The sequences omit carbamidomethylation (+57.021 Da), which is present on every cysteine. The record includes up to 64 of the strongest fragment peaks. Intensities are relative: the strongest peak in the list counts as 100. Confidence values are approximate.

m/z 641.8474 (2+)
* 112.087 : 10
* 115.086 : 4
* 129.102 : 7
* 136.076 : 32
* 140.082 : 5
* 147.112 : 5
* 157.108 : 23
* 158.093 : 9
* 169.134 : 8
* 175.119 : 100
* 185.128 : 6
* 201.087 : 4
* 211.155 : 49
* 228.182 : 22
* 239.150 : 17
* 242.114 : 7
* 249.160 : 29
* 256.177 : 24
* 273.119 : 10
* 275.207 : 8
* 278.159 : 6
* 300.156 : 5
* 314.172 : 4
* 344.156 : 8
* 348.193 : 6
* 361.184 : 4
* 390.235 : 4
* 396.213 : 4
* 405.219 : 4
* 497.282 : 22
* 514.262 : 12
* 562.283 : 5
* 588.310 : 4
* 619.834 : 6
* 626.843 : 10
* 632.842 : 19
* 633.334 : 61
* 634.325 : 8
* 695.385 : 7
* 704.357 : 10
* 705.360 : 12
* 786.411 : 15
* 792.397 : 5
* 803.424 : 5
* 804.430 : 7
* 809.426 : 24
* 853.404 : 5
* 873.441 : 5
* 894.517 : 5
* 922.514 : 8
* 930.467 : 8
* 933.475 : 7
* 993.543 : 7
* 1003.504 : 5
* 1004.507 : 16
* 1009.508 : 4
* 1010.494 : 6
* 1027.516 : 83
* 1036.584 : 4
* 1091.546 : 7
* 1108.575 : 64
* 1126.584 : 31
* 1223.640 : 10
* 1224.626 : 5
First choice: RVPGSPTNLAN(deam)R (very strong, 99%)
Modified residues: deamidation on N11 | Chemical formula: C53H91N19O18 | Mass error: +1.0 ppm | Share of listed intensity explained: 70% | Protein: Basement membrane-specific heparan sulfate proteoglycan core protein (HSPG2, P98160) | Protein positions: 3708-3719 | Precursor neutral mass: 1281.680 Da | Order taken from the database: P6-T7
Interpreted peaks: 112.09 = imm(R-17); 157.11 = y(1)-18; 158.09 = y(1)-17; 175.12 = y(1); 185.13 = internal LA; 228.18 = a(2); 239.15 = b(2)-17; 242.11 = internal PGS; 256.18 = b(2); 273.12 = y(2)-17; 300.16 = internal LAN(deam); 344.16 = y(3)-17; 348.19 = b(7)^2; 361.18 = y(3); 396.21 = b(8)-18^2; 405.22 = b(8)^2; 497.28 = b(5); 514.26 = y(10)^2; 588.31 = y(5); 632.84 = p-18^2; 633.33 = p-17^2; 695.39 = b(7); 786.41 = y(7); 792.40 = b(8)-17; 809.43 = b(8); 873.44 = y(8); 894.52 = a(9); 922.51 = b(9); 930.47 = y(9); 993.54 = b(10); 1009.51 = y(10)-18; 1010.49 = y(10)-17; 1027.52 = y(10); 1091.55 = b(11)-17; 1108.58 = b(11); 1126.58 = y(11)

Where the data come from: Sample source (organism): Homo sapiens. The sample: clinical group: histologically normal; time: adult; material: urinary bladder; extract: basic reversed-phase peptide fractionation; method: basic reversed-phase fractionation, LTQ Orbitrap Elite; fraction: 24. The sample was digested using trypsin. These are HCD spectra.